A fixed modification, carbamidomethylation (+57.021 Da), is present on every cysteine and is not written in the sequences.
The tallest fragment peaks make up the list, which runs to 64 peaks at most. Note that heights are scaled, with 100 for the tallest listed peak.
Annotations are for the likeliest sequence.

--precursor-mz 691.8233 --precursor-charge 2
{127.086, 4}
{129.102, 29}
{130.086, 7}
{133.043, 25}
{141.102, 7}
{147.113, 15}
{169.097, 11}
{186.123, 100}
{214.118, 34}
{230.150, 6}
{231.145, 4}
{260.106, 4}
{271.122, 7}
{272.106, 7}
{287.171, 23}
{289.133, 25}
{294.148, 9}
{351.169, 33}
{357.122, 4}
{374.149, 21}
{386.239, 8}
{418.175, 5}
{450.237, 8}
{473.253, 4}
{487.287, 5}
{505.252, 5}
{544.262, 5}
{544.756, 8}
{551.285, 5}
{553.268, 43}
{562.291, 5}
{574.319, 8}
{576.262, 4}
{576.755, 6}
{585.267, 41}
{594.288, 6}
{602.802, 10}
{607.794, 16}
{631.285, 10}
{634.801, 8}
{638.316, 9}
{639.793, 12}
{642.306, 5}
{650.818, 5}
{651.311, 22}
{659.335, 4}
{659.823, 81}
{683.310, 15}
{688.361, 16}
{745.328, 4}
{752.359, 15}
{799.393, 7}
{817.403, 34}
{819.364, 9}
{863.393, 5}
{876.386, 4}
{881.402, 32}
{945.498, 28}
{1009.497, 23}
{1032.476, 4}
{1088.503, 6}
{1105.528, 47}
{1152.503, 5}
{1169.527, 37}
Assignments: {"y1": 147.113, "y2": 294.148, "y3": 351.169, "y4": 450.237, "y5": 551.285, "y6": 638.316, "y7": 752.359, "y8": 881.402, "y9": 1009.497, "y9^2": 505.252, "y10": 1169.527, "y10^2": 585.267, "y11^2": 634.801, "b2": 214.118, "b3": 374.149, "b5": 631.285, "b6": 745.328, "b9": 1032.476, "y1-H2O": 129.102, "y1-NH3": 130.086, "y2-CH4SO": 230.150, "y3-CH4SO": 287.171, "y4-CH4SO": 386.239, "y5-CH4SO": 487.287, "y6-CH4SO": 574.319, "y7-CH4SO": 688.361, "y8-CH4SO": 817.403, "y8-H2O": 863.393, "y9-CH4SO": 945.498, "y9-CH4SO^2": 473.253, "y10-CH4SO": 1105.528, "y10-NH3": 1152.503, "y10-CH4SO^2": 553.268, "y10-H2O^2": 576.262, "y10-NH3^2": 576.755, "y11-CH4SO^2": 602.802, "b3-NH3": 357.122, "a2": 186.123, "prec-CH4SO^2": 659.823, "prec-NH3^2": 683.310, "internal VC": 260.106, "internal CK": 289.133, "internal CKE": 418.175, "imm C(cam)": 133.043}
Sequence: NVCKENSTVGM(ox)K (99%)
Mods: oxidation on M11
Theoretical neutral mass: 1381.6330 Da
Share of listed intensity explained: 85%
Organism: Homo sapiens
Neutral mass: 1381.632 Da

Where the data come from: Origin (species): Homo sapiens. Tissue homogenized, TCA precipitated, reduced/alkylated, Lys-C/trypsin in-solution digest, C18 SepPak desalting, high-pH reversed-phase prefractionation into 12 fractions; nano-LC C18 1 h gradient, Q Exactive HF, positive ESI, data-dependent Top12 HCD. Experimental condition: material: right atrium biopsy; clinical group: mitral valve regurgitation; fraction: 4. Peptides were generated by digestion with trypsin. Fragmentation by HCD.